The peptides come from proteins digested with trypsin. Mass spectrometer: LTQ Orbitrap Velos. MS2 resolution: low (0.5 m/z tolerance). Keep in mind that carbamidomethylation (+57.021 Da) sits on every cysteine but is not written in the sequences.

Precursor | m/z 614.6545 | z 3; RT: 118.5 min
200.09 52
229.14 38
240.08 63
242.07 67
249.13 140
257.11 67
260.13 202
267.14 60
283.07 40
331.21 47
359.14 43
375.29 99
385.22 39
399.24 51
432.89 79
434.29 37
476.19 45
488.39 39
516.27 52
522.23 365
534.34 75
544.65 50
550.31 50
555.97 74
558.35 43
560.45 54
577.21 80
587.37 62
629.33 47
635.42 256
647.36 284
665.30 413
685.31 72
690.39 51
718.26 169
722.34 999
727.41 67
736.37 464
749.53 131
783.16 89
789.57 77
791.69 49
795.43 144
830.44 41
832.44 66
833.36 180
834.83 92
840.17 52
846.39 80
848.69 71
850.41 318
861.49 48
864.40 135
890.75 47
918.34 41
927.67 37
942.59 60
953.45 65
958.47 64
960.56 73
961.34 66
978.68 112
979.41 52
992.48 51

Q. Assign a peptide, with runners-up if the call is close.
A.
#1 EHPSTLAQQQSLFDIK | very high

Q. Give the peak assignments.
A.
* 260.13 = y2
* 375.29 = y3
* 522.23 = y4
* 635.42 = y5
* 722.34 = y6
* 850.41 = y7
* 978.68 = y8
* 267.14 = b2
* 665.30 = b6
* 736.37 = b7
* 864.40 = b8
* 432.89 = b8++
* 992.48 = b9
* 832.44 = y7-H2O
* 833.36 = y7-NH3
* 249.13 = b2-H2O
* 647.36 = b6-H2O
* 718.26 = b7-H2O
* 846.39 = b8-H2O
* 783.16 = b14-H2O++ or b14-NH3++

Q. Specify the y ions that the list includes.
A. y2, y3, y4, y5, y6, y7 and y8.

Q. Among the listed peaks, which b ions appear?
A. b2, b6, b7, b8 and b9.